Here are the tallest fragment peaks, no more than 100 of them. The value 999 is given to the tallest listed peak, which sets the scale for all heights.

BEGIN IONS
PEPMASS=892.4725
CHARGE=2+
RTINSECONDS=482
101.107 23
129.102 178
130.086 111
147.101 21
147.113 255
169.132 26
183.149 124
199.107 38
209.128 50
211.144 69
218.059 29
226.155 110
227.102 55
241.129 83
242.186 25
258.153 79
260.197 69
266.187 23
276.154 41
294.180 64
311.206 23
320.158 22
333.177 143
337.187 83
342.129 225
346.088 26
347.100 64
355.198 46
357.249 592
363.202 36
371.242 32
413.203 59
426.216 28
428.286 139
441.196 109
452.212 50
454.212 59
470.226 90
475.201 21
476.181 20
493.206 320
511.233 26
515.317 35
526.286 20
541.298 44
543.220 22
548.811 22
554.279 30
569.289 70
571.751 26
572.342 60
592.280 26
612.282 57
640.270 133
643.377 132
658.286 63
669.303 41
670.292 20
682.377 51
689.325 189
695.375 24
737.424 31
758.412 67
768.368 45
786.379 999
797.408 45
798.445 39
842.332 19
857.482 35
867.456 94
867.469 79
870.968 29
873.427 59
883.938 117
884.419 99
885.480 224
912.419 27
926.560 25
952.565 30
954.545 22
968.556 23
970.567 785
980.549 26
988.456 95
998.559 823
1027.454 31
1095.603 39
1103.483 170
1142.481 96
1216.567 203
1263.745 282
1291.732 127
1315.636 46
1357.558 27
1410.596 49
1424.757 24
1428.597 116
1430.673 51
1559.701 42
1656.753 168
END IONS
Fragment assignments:
* 147.113 = y_1 +K
* 276.154 = y_2 +E
* 333.177 = y_3 +G
* 493.206 = y_4 +C(cam)
* 592.280 = y_5 +V
* 689.325 = y_6 +P
* 786.379 = y_7 +P
* 258.153 = b_2 +TR
* 371.242 = b_3 +L
* 798.445 = b_8
* 885.480 = b_9 +S
* 998.559 = b_10 +L
* 1095.603 = b_11 +P
* 1291.732 = b_13 +PV
* 129.102 = y_1-H2O
* 130.086 = y_1-NH3
* 475.201 = y_4-H2O
* 476.181 = y_4-NH3
* 768.368 = y_7-H2O
* 241.129 = b_2-NH3
* 867.469 = b_9-H2O
* 980.549 = b_10-H2O
* 857.482 = a_9
* 970.567 = a_10
* 1263.745 = a_13
* 294.180 = internal-PPV
* 347.100 = internal-C(cam)GE
* 454.212 = internal-PPVC(cam)
* 511.233 = internal-PPVC(cam)G
* 543.220 = internal-PVC(cam)GE
* 640.270 = internal-PPVC(cam)GE
* 101.107 = imm(K)
Assignment: TRLPTASASLPPVC(cam)GEK
How sure: firm
PTMs: carbamidomethylation on C14 | Formula: C76H130N22O25S | Calculated mass: 1782.9298 Da | Share of listed intensity explained: 54% | Measured neutral mass: 1782.930 Da

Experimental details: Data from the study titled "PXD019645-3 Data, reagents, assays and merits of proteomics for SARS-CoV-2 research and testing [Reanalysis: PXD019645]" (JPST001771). Peptides were generated by digestion with trypsin. The data come from Orbitrap Fusion Lumos.